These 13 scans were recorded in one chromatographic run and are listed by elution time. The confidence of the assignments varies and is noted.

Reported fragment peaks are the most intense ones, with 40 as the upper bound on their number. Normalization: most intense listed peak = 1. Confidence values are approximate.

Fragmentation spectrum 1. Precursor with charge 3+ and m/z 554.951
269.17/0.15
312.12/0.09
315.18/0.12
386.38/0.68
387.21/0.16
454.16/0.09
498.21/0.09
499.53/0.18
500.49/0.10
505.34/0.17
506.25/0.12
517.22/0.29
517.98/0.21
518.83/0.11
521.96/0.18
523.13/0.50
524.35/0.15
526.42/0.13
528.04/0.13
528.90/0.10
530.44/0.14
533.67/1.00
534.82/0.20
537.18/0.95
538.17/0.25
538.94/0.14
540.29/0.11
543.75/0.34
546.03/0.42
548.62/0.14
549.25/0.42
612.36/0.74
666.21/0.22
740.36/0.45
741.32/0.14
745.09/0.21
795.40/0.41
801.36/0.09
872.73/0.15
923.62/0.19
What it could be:
#1 (tmt)-GVPEQQEQ(deam)PQHR - 95%
Mods: a TMT 6/10/11-plex tag on the N-terminus and deamidation on Q8; Matched intensity: 51%; Cleavages seen: 8 of 11; Protein: 40S ribosomal protein S20 (PAPYR_1964, A0ABQ8UUI0); Organism: Paratrimastix pyriformis; Observed mass: 1661.831 Da
Fragment matches:
  312.12 y2
  537.18 y4
  269.17 y4(2+)
  666.21 y5
  795.40 y6
  923.62 y7
  526.42 y8(2+)
  386.38 b2
  740.36 b5
  499.53 b7(2+)
  745.09 b11(2+)
  612.36 b4 or b9(2+)
  549.25 p-H2O(3+)
  387.21 b2 iso1
  538.17 y4 iso1
  741.32 b5 iso1

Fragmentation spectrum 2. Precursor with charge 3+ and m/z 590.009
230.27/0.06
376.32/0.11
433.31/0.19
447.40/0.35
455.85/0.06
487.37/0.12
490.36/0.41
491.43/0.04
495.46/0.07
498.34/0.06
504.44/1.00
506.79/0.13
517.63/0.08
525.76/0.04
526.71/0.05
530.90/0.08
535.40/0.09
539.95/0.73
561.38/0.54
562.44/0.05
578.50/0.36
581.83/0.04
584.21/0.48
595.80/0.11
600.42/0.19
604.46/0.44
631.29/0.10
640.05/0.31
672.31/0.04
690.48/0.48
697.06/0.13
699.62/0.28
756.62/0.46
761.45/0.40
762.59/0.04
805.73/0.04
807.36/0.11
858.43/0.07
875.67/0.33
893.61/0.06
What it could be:
#1 (tmt)-SAVIVGHNAEANK(tmt) - 99%
Mods: a TMT 6/10/11-plex tag on the N-terminus and a TMT 6/10/11-plex tag on K13; Matched intensity: 86%; Cleavages seen: 10 of 12; Protein: 60S ribosomal protein L8-3 (PAPYR_2809, A0ABQ8UP62); Organism: Paratrimastix pyriformis; Observed mass: 1767.005 Da
Fragment matches:
  376.32 y1
  490.36 y2
  561.38 y3
  690.48 y4
  761.45 y5
  875.67 y6
  506.79 y7(2+)
  535.40 y8(2+)
  487.37 b3
  600.42 b4
  699.62 b5
  756.62 b6
  893.61 b7
  447.40 b7(2+)
  504.44 b8(2+)
  539.95 b9(2+)
  604.46 b10(2+)
  640.05 b11(2+)
  697.06 b12(2+)
  495.46 b8-H2O(2+)
  530.90 b9-H2O(2+)
  595.80 b10-H2O(2+) or b10-NH3(2+)
  631.29 b11-H2O(2+) or b11-NH3(2+)
  584.21 p-H2O(3+)
  491.43 y2 iso1
  562.44 y3 iso1
  762.59 y5 iso1

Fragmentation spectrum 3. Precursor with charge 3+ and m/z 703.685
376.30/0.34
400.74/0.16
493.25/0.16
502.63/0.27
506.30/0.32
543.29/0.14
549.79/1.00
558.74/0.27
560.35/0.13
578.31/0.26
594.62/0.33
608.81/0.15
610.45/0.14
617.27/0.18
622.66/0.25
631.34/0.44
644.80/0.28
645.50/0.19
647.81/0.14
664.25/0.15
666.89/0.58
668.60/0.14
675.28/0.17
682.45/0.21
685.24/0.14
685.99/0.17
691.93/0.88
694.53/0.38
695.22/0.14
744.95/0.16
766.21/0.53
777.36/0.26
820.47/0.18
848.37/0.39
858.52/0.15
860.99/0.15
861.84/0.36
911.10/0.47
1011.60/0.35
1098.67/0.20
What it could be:
#1 (tmt)-ALEC(cam)PANLYAC(cam)SQLNR - 90%
Mods: a TMT 6/10/11-plex tag on the N-terminus, carbamidomethylation on C4 and carbamidomethylation on C11; Matched intensity: 38%; Cleavages seen: 6 of 15; Protein: Uncharacterized protein (PAPYR_3500, A0ABQ8UUQ0); Organism: Paratrimastix pyriformis; Observed mass: 2108.033 Da
Fragment matches:
  617.27 y5
  777.36 y6
  848.37 y7
  1011.60 y8
  506.30 y8(2+)
  543.29 b3
  1098.67 b8
  549.79 b8(2+)
  631.34 b9(2+)
  666.89 b10(2+)
  911.10 b14(2+)

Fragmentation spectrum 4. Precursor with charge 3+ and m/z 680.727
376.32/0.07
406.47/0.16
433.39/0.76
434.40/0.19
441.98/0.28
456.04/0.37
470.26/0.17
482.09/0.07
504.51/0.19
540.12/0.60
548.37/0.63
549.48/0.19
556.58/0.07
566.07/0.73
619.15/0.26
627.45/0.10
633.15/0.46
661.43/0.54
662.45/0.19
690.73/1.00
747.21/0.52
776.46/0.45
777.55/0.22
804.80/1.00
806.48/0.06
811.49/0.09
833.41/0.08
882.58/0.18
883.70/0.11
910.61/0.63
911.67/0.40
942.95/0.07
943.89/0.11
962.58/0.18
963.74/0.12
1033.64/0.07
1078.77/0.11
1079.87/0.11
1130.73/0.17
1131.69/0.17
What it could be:
#1 (tmt)-RGLAPSVPAWDLN(deam)GK(tmt) - 99%
Mods: a TMT 6/10/11-plex tag on the N-terminus, deamidation on N13 and a TMT 6/10/11-plex tag on K15; Matched intensity: 87%; Cleavages seen: 11 of 14; Observed mass: 2039.159 Da
Fragment matches:
  376.32 y1
  433.39 y2
  548.37 y3
  661.43 y4
  776.46 y5
  962.58 y6
  482.09 y6(2+)
  1033.64 y7
  1130.73 y8
  566.07 y8(2+)
  556.58 b3
  627.45 b4
  811.49 b6
  406.47 b6(2+)
  910.61 b7
  456.04 b7(2+)
  504.51 b8(2+)
  1078.77 b9
  540.12 b9(2+)
  633.15 b10(2+)
  690.73 b11(2+)
  747.21 b12(2+)
  804.80 b13(2+)
  833.41 b14(2+)
  434.40 y2 iso1
  549.48 y3 iso1
  662.45 y4 iso1
  777.55 y5 iso1
  911.67 b7 iso1
  963.74 y6 iso1

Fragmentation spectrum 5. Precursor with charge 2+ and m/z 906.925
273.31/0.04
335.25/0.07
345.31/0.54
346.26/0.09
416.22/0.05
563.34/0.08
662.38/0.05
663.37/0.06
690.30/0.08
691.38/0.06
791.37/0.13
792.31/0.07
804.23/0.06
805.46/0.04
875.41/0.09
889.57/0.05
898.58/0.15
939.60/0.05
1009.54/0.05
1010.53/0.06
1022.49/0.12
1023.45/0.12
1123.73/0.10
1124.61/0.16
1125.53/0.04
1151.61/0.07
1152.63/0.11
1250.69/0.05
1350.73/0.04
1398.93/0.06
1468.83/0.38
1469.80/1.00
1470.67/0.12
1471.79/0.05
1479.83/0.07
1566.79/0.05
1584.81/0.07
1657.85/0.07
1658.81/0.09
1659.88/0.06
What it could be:
#1 (tmt)-N(deam)AFVEFANPEEC(cam)R - 99%
Mods: a TMT 6/10/11-plex tag on the N-terminus, deamidation on N1 and carbamidomethylation on C12; Matched intensity: 43%; Cleavages seen: 9 of 12; Protein: Ribosome production factor 1 (PAPYR_6219, A0ABQ8UI52); Organism: Paratrimastix pyriformis; Observed mass: 1811.835 Da
Fragment matches:
  335.25 y2
  690.30 y5
  804.23 y6
  875.41 y7
  1022.49 y8
  1151.61 y9
  1250.69 y10
  1468.83 y12
  345.31 b1
  416.22 b2
  563.34 b3
  662.38 b4
  791.37 b5
  1009.54 b7
  1123.73 b8
  792.31 b5 iso1

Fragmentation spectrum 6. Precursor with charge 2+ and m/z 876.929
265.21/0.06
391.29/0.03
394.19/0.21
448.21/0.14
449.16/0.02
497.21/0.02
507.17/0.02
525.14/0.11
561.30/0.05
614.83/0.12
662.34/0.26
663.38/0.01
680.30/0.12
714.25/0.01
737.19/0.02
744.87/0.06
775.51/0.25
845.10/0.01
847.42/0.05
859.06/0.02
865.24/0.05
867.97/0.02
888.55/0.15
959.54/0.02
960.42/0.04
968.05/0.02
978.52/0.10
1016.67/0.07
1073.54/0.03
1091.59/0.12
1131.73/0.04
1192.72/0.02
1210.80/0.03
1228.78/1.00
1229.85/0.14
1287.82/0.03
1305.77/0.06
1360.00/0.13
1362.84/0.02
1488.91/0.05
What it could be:
#1 TYEMPDGAIITLGSER - 99%
Mods: none; Matched intensity: 96%; Cleavages seen: 11 of 15; Protein: Actin 2 (PAPYR_5869, A0ABQ8UGT6); Organism: Paratrimastix pyriformis; Observed mass: 1751.843 Da
Fragment matches:
  391.29 y3
  448.21 y4
  561.30 y5
  662.34 y6
  775.51 y7
  888.55 y8
  1016.67 y10
  1131.73 y11
  1228.78 y12
  614.83 y12(2+)
  1360.00 y13
  680.30 y13(2+)
  1488.91 y14
  744.87 y14(2+)
  265.21 b2
  394.19 b3
  525.14 b4
  865.24 b8
  978.52 b9
  1091.59 b10
  1192.72 b11
  1305.77 b12
  1362.84 b13
  1210.80 y12-H2O
  507.17 b4-H2O
  847.42 b8-H2O
  960.42 b9-H2O
  1073.54 b10-H2O
  1287.82 b12-H2O
  867.97 p-H2O(2+)
  449.16 y4 iso1
  663.38 y6 iso1
  1229.85 y12 iso1

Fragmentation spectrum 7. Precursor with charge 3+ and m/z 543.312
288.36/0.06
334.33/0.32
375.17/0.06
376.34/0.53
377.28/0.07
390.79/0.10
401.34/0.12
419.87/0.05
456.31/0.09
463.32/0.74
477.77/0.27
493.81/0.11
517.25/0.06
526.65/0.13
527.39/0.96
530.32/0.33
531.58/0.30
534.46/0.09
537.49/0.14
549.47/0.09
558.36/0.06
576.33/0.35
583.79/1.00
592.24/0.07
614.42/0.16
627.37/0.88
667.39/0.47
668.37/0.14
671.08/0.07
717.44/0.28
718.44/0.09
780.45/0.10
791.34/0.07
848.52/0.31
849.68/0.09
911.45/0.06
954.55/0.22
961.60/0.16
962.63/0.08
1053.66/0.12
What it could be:
#1 (tmt)-AFTPAMIHEILR - 99%
Mods: a TMT 6/10/11-plex tag on the N-terminus; Matched intensity: 35%; Cleavages seen: 7 of 11; Protein: Narbonolide/10-deoxymethynolide synthase PikA1 (PAPYR_8948, A0ABQ8U9J5); Organism: Paratrimastix pyriformis; Observed mass: 1626.914 Da
Fragment matches:
  288.36 y2
  401.34 y3
  530.32 y4
  667.39 y5
  334.33 y5(2+)
  780.45 y6
  390.79 y6(2+)
  911.45 y7
  456.31 y7(2+)
  549.47 b3
  717.44 b5
  848.52 b6
  961.60 b7
  614.42 b9(2+)
  671.08 b10(2+)
  537.49 p-H2O(3+)
  668.37 y5 iso1
  718.44 b5 iso1
  849.68 b6 iso1
  962.63 b7 iso1

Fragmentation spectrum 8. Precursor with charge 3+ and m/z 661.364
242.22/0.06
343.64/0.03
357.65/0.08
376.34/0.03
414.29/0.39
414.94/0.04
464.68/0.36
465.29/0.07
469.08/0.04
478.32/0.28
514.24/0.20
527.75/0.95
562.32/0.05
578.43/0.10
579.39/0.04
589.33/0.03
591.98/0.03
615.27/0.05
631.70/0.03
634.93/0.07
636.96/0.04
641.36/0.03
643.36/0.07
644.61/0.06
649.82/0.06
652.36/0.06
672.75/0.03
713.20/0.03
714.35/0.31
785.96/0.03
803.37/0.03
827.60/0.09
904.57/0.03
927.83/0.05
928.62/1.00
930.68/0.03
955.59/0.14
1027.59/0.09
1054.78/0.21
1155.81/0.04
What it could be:
#1 (tmt)-AAQDVLQVPELN(deam)ADLR - 80%
Observed mass: 1981.070 Da
Fragment matches:
  589.33 y5
  928.62 y8
  464.68 y8(2+)
  1027.59 y9
  514.24 y9(2+)
  1155.81 y10
  578.43 y10(2+)
  634.93 y11(2+)
  615.27 b4
  714.35 b5
  827.60 b6
  414.29 b6(2+)
  955.59 b7
  478.32 b7(2+)
  1054.78 b8
  527.75 b8(2+)
  904.57 b15(2+)

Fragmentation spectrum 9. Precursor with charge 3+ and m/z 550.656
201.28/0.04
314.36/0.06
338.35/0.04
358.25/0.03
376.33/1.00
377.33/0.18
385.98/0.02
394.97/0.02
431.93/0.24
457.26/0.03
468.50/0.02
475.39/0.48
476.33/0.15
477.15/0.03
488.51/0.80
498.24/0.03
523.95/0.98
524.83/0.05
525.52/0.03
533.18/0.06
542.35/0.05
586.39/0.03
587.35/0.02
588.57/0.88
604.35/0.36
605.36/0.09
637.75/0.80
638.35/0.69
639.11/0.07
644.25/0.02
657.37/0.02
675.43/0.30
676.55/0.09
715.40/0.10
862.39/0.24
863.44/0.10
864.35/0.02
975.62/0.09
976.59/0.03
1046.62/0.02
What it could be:
#1 (tmt)-DDIAAFIAQ(deam)VK(tmt) - 99%
Mods: a TMT 6/10/11-plex tag on the N-terminus, deamidation on Q9 and a TMT 6/10/11-plex tag on K11; Matched intensity: 85%; Cleavages seen: 6 of 10; Protein: Cobalamin synthesis protein P47K (PAPYR_6463, A0ABQ8UME8); Organism: Paratrimastix pyriformis; Observed mass: 1648.946 Da
Fragment matches:
  376.33 y1
  475.39 y2
  604.35 y3
  675.43 y4
  338.35 y4(2+)
  394.97 y5(2+)
  468.50 y6(2+)
  715.40 b5
  862.39 b6
  431.93 b6(2+)
  975.62 b7
  488.51 b7(2+)
  1046.62 b8
  523.95 b8(2+)
  588.57 b9(2+)
  637.75 b10(2+)
  457.26 y2-H2O
  586.39 y3-H2O
  657.37 y4-H2O
  377.33 y1 iso1
  476.33 y2 iso1
  605.36 y3 iso1
  676.55 y4 iso1
  863.44 b6 iso1
  976.59 b7 iso1

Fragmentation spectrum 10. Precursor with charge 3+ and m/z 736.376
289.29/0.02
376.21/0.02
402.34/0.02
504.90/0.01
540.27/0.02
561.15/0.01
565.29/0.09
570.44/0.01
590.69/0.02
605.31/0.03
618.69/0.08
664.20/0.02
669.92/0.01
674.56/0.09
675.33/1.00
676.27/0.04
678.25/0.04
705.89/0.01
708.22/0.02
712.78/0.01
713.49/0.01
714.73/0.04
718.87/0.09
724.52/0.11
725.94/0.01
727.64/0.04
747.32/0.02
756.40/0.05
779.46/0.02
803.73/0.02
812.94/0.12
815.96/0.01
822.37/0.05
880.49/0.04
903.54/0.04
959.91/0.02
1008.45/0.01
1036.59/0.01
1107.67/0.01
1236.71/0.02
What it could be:
#1 (tmt)-FYPANWN(deam)GFTTLYINR - 85%
Mods: a TMT 6/10/11-plex tag on the N-terminus and deamidation on N7; Matched intensity: 22%; Cleavages seen: 7 of 15; Protein: Alpha/beta-glucosidase agdc (PAPYR_7797, A0ABQ8UG69); Organism: Paratrimastix pyriformis; Observed mass: 2206.106 Da
Fragment matches:
  565.29 y4
  678.25 y5
  779.46 y6
  880.49 y7
  822.37 b5
  714.73 b10(2+)
  903.54 b13(2+)
  959.91 b14(2+)
  756.40 b11-H2O(2+)
  812.94 b12-H2O(2+)

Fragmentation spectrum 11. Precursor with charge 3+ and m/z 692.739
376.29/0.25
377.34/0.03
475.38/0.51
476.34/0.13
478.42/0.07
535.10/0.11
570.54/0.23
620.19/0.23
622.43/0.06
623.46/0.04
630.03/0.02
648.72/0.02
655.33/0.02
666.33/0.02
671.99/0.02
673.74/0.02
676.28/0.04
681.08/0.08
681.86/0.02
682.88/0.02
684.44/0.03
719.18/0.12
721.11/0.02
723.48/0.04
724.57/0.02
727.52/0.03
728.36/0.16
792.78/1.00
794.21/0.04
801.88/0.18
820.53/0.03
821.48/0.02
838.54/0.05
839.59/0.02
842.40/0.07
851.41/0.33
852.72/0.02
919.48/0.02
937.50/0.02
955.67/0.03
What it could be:
#1 (tmt)-SEPDLALLAVN(deam)TFVK(tmt) - 80%
Observed mass: 2075.195 Da
Fragment matches:
  376.29 y1
  475.38 y2
  622.43 y3
  723.48 y4
  838.54 y5
  842.40 b6
  955.67 b7
  478.42 b7(2+)
  535.10 b8(2+)
  570.54 b9(2+)
  620.19 b10(2+)
  728.36 b12(2+)
  801.88 b13(2+)
  851.41 b14(2+)
  820.53 y5-H2O
  719.18 b12-H2O(2+)
  792.78 b13-H2O(2+)
  377.34 y1 iso1
  476.34 y2 iso1
  724.57 y4 iso1
  839.59 y5 iso1

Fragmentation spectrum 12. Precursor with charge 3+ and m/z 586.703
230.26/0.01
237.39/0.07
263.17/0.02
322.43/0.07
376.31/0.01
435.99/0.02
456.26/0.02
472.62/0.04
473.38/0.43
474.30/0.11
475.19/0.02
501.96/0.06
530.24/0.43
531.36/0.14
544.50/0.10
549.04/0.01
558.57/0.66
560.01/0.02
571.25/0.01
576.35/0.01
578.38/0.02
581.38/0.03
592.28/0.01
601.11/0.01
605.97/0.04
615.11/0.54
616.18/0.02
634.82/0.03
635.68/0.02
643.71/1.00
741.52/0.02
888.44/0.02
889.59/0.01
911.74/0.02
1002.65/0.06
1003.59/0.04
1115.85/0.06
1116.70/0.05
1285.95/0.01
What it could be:
#1 (tmt)-LLN(deam)GLFNIIGPK(tmt) - 95%
Mods: a TMT 6/10/11-plex tag on the N-terminus, deamidation on N3 and a TMT 6/10/11-plex tag on K12; Matched intensity: 89%; Cleavages seen: 5 of 11; Protein: Glycolipid transfer protein (PAPYR_5931, A0ABQ8UIY4); Organism: Paratrimastix pyriformis; Observed mass: 1757.087 Da
Fragment matches:
  473.38 y2
  237.39 y2(2+)
  530.24 y3
  322.43 y4(2+)
  741.52 b5
  1002.65 b7
  501.96 b7(2+)
  1115.85 b8
  558.57 b8(2+)
  615.11 b9(2+)
  605.97 b9-H2O(2+)
  643.71 b10(2+) or y4
  474.30 y2 iso1
  531.36 y3 iso1
  1003.59 b7 iso1
  1116.70 b8 iso1

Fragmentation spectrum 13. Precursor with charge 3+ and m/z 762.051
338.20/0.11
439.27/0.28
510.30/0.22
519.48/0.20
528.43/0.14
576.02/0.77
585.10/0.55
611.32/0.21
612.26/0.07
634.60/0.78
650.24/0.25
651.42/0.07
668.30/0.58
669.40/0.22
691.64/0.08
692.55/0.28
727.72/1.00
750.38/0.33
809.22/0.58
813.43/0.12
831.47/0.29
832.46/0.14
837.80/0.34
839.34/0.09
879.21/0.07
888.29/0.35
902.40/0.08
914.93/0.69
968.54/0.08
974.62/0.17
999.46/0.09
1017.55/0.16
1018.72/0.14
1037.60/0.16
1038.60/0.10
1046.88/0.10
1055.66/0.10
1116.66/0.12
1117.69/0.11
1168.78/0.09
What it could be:
#1 (tmt)-FTDVFQ(deam)SIVDAYGTATYR - 98%
Mods: a TMT 6/10/11-plex tag on the N-terminus and deamidation on Q6; Matched intensity: 67%; Cleavages seen: 11 of 17; Protein: V-type proton ATPase subunit a (PAPYR_10425, A0ABQ8U8U1); Organism: Paratrimastix pyriformis; Observed mass: 2283.131 Da
Fragment matches:
  338.20 y2
  439.27 y3
  510.30 y4
  611.32 y5
  668.30 y6
  831.47 y7
  902.40 y8
  1017.55 y9
  1116.66 y10
  968.54 b6
  528.43 b7(2+)
  1168.78 b8
  585.10 b8(2+)
  634.60 b9(2+)
  727.72 b11(2+)
  809.22 b12(2+)
  837.80 b13(2+)
  888.29 b14(2+)
  813.43 y7-H2O
  999.46 y9-H2O
  1037.60 b7-H2O
  879.21 b14-H2O(2+)
  1055.66 b7 or b17(2+)
  612.26 y5 iso1
  669.40 y6 iso1
  832.46 y7 iso1

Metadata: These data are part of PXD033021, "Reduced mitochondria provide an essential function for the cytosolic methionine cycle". Taxon: Paratrimastix pyriformis. Recorded for this sample: material: cells; tmt channels: differential centrifugation subcellular fractions (LOPIT). The protein sample was treated with trypsin for digestion. Acquisition details: instrument Orbitrap Fusion, fragmentation CID. Fragment tolerance: 0.5 m/z.